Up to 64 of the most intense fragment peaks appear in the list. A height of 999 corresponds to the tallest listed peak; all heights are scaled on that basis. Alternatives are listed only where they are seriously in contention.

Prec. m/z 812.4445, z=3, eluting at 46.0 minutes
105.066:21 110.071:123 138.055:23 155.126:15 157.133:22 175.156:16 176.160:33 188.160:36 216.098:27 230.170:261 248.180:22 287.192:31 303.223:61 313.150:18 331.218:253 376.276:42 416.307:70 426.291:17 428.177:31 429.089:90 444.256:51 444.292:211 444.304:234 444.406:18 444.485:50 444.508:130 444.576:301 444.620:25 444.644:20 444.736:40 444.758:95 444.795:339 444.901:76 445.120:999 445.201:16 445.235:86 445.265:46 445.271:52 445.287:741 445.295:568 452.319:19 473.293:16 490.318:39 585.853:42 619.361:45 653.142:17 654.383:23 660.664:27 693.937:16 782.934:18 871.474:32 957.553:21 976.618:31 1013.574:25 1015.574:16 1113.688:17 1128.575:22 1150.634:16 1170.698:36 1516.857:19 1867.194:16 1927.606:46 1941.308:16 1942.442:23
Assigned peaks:
m/z 376.28: y1 +K(+229.16)
m/z 490.32: y2 +N
m/z 619.36: y3 +E
m/z 976.62: y4 +K(+229.16)
m/z 1170.70: y6 +GH
m/z 585.85: y6^2+
m/z 654.38: y7^2+ +H
m/z 782.93: y9^2+ +QE
m/z 331.22: b1 +(+229.16)-T
m/z 444.30: b2 +I
m/z 871.47: b6
m/z 1128.58: b8 +QE
m/z 473.29: y2-17
m/z 426.29: b2-18
m/z 303.22: a1
m/z 416.31: a2
m/z 110.07: immonium H
m/z 230.17: cleaved tag
Putative peptide: (+229.16)-TIPSQDQEHGHK(+229.16)ENK(+229.16)
ID confidence: 99%
PTMs: a TMT 6/10/11-plex tag on the N-terminus, a TMT 6/10/11-plex tag on K12 and a TMT 6/10/11-plex tag on K15
Monoisotopic mass: 2434.3173 Da
Precursor error: -2.3 ppm
Matched intensity: 23%
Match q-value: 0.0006
Measured neutral mass: 2434.312 Da
Order not fixed by the main ion series: P3-D6, Q7-E8, G10-H11

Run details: The material is from Homo sapiens. Conditions of this sample: material: seminal plasma. Proteolytic enzyme: trypsin. For these measurements the instrument was LTQ Orbitrap Velos and fragmentation was done by HCD.